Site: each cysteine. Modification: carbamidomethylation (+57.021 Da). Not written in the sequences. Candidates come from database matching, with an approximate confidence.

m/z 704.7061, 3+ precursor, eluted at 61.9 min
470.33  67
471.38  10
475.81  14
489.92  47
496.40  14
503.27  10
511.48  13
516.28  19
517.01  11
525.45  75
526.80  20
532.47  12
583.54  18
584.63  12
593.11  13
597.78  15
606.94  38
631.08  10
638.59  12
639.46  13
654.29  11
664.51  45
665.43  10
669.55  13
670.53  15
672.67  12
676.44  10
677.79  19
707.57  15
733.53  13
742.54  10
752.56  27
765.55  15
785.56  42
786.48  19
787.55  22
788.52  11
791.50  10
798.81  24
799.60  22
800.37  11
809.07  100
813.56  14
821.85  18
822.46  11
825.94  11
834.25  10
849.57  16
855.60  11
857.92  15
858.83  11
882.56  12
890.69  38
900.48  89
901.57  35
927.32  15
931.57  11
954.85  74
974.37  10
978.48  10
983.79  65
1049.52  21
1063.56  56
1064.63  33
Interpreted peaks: y4 at 470.33 | y5 +L at 583.54 | y6 +S at 670.53 | y7 +S[Formyl] at 785.56 | y8 +D at 900.48 | y9 +Y at 1063.56 | y9++ at 532.47 | b9 at 978.48 | b9++ at 489.92 | b10 +A at 1049.52 | b10++ at 525.45 | b11++ +Y at 606.94 | b12++ +D at 664.51 | b14++ +S[Formyl]S at 765.55 | b15++ +L at 821.85 | b18++ +PLI at 983.79 | y4 isotope at 471.38 | y7 isotope at 786.48 | y8 isotope at 901.57 | y9 isotope at 1064.63
What it could be:
1. SQVVHVAQEAYDS[Formyl]SLPLIK 0.75
2. SQVVHVAQEAYDSS[Formyl]LPLIK 0.15

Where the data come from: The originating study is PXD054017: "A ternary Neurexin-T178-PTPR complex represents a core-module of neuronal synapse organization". Organisms in this study: Mus musculus and Rattus norvegicus. Experimental condition: material: brain membrane fraction; treatment: affinity purification with anti-XKR6; method: Orbitrap Elite, CID top10. enzyme=trypsin. Method used for fragmentation: CID. Fragment masses are of low resolution, good to about 0.5 m/z.